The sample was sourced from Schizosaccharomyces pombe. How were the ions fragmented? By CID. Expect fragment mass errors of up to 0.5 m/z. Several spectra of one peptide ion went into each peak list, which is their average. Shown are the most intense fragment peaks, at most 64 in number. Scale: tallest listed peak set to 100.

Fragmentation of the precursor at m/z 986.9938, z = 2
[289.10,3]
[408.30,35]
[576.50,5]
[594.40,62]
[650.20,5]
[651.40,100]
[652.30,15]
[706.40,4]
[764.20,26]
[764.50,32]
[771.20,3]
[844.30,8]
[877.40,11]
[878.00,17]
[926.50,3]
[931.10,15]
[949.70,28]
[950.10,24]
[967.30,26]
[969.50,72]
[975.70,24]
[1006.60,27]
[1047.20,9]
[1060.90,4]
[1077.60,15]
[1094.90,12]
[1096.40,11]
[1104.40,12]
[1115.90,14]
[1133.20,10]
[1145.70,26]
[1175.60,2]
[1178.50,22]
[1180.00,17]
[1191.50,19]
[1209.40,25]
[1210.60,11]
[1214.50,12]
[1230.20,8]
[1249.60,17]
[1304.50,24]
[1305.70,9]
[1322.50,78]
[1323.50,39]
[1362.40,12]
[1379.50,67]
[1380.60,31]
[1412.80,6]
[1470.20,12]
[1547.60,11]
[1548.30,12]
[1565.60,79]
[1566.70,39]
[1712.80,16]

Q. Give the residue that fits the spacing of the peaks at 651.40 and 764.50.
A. The spacing of 113.10 matches leucine or isoleucine (L/I), whose residue mass is 113.08.

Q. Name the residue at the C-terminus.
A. Lysine, symbol K.

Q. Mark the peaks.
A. y3 408.30, y4 594.40, y5 651.40, y6 764.50, y7 877.40, y8 1006.60, y9 1077.60, y10 1178.50, y11 1249.60, y12 1412.80, y14++ 771.20, y15++ 844.30, b10 967.30, b11 1096.40, b12 1209.40, b13 1322.50, b14 1379.50, b15 1565.60, b16 1712.80, b7-H2O 706.40, b12-H2O 1191.50, b13-H2O 1304.50, b15-H2O 1547.60, y5 M+1 652.30, b12 M+1 1210.60, b13-H2O M+1 1305.70, b13 M+1 1323.50, b14 M+1 1380.60, b15 M+1 1566.70

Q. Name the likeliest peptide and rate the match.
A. DVAFAGYATAELIGWFNK
Posterior probability: 99%

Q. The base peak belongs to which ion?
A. The peak at m/z 651.40 is the ion y5, which here means the last 5 residues (GWFNK), charge 1+.

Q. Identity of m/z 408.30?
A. The signal at m/z 408.30 is annotated y3: the last 3 residues (FNK), charge 1+.

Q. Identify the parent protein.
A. Peroxisomal biogenesis factor 11 (pex11, Q10333), residues 106 to 123.

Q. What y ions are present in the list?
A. y3, y4, y5, y6, y7, y8, y9, y10, y11, y12, y14 and y15.